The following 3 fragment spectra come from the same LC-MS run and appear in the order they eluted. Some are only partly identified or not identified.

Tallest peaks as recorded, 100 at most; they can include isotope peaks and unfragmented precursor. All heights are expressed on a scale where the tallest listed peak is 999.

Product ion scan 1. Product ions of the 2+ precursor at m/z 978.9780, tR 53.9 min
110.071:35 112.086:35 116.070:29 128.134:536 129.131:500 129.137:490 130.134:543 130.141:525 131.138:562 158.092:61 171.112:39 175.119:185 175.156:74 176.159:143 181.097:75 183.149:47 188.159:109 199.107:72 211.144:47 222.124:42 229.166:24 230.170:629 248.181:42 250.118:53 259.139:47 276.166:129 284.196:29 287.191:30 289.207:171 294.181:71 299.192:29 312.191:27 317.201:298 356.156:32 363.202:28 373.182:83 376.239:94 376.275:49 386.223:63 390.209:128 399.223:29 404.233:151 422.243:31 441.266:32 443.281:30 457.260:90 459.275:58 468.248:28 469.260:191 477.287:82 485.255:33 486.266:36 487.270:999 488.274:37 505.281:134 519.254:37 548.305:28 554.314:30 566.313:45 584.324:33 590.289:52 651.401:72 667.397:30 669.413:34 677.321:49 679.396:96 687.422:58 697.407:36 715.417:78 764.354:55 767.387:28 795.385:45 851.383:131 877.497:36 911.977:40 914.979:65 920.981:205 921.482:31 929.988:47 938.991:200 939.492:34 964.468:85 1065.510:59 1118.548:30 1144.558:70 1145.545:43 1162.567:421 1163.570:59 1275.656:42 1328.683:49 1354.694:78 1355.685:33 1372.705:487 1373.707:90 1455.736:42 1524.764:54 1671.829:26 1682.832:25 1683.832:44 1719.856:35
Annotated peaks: Imm-R-NH3 (112.086), tag reporter (128.134), tag reporter (129.131), tag reporter (129.137), tag reporter (130.134), tag reporter (130.141), tag reporter (131.138), y1-NH3 (158.092), internal PT-CO (171.112), y1 (175.119), internal PT-H2O (181.097), internal PL-CO (183.149), internal PT (199.107), internal PL (211.144), cleaved tag (230.170), y2-NH3 (259.139), y2 (276.166), a1 (289.207), internal LPT-H2O (294.181), internal LPT (312.191), b1 (317.201), y3-NH3 (373.182), a2 (376.239), b2-H2O (386.223), y3 (390.209), internal PTIS (399.223), b2 (404.233), b3-H3PO4 (487.270), b3-H3PO4 isotope (488.274), y4 (519.254), b4-H3PO4 (584.324), y5 (590.289), y6 (677.321), b5-H3PO4 (697.407), y7 (764.354), a5 (767.387), b5 (795.385), y8 (851.383), precursor-H3PO4++ (929.988), y9 (964.468), y10 (1065.510), y11-H2O (1144.558), y11-NH3 (1145.545), y11 (1162.567), y11 isotope (1163.570), y12 (1275.656), y13-H2O (1354.694), y13 (1372.705), y13 isotope (1373.707), y14-H3PO4 (1455.736)
Possible identities:
#1 (tmt)-SST(ph)PLPTISSSAENTR	very high
Molecular formula: C75[13C]4H135N21[15N]O33P | Matched intensity: 75%

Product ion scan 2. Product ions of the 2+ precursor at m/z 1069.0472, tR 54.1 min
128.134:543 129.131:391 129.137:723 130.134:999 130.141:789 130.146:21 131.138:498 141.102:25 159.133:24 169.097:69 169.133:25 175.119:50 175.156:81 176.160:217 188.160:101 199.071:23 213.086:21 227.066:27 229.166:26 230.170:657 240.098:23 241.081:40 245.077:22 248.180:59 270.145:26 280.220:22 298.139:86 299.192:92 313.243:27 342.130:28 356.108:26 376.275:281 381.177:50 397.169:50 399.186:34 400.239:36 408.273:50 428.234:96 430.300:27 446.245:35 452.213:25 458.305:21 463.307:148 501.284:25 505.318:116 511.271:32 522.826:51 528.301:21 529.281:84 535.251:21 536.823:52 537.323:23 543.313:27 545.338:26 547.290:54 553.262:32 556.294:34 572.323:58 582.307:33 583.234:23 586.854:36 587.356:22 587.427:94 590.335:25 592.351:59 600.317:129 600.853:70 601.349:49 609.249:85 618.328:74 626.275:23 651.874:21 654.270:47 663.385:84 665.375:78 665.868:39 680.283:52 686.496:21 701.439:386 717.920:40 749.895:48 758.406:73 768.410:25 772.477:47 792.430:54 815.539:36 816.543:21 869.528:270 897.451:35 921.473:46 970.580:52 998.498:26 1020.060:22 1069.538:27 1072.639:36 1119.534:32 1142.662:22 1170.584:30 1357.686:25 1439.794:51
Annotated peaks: tag reporter (128.134), tag reporter (129.131), tag reporter (129.137), tag reporter (130.134), tag reporter (130.141), tag reporter (130.146), tag reporter (131.138), cleaved tag (230.170), internal TAP (270.145), internal PAE (298.139), y1 (376.275), b1 (397.169), internal ETAP (399.186), b2-H3PO4 (428.234), y2 (505.318), b3-H3PO4 (529.281), b4-H3PO4 (600.317), b3-H2O (609.249), b4-H2O (680.283), y4 (701.439), b6-H3PO4 (768.410), y5 (772.477), y6 (869.528), b7-H3PO4 (897.451), y7 (970.580), b8-H3PO4 (998.498), precursor-H3PO4++ (1020.060), y9 (1142.662), b10-H3PO4 (1170.584), y12 (1439.794)
Possible identities:
#1 (tmt)-S(ph)ETAPAETATPAPVEK(tmt)	very high
Molecular formula: C84[13C]8H152N19[15N]2O34P | Matched intensity: 68%

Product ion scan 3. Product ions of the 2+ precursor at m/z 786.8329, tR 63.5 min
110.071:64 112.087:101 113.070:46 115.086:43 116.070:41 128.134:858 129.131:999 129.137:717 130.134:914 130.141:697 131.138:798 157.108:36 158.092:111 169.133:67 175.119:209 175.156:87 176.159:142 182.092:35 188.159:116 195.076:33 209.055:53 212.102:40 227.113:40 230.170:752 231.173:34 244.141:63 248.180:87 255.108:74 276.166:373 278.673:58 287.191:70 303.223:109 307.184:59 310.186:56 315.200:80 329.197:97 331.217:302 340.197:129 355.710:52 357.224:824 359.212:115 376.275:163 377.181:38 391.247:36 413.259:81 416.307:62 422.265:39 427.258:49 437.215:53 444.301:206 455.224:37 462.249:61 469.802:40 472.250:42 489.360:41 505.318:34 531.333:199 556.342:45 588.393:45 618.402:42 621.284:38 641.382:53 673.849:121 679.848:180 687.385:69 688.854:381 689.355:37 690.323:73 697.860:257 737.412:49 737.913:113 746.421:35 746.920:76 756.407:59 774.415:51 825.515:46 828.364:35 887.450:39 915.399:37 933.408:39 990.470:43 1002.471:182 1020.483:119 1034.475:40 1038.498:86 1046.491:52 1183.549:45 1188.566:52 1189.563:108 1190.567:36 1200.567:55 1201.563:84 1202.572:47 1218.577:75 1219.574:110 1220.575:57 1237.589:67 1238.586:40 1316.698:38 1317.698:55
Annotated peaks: Imm-R-NH3 (112.087), tag reporter (128.134), tag reporter (129.131), tag reporter (129.137), tag reporter (130.134), tag reporter (130.141), tag reporter (131.138), y1-H2O (157.108), y1-NH3 (158.092), y1 (175.119), cleaved tag (230.170), cleaved tag isotope (231.173), y2-H3PO4 (244.141), a1 (303.223), b1 (331.217), y3-H3PO4 (357.224), a2 (416.307), b2 (444.301), y4-H3PO4 (472.250), b3 (531.333), b5-H3PO4 (687.385), y6-H3PO4 (690.323), b6-H3PO4 (774.415), b8-H3PO4 (1020.483)
Possible identities:
#1 (tmt)-TLSSS(ph)SMDLS(ph)R	low
#2 (tmt)-TLSS(ph)SSMDLS(ph)R	very low
#3 (tmt)-TLSSSS(ph)MDLS(ph)R	very low
The peaks do not settle the modification site.

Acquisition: The sample under study is from Homo sapiens. The sample: strain: KKU-213; material: biliary tract cancer cells; extract: IMAC phosphopeptide enrichment. Digestion enzyme: trypsin. Acquired on Q Exactive.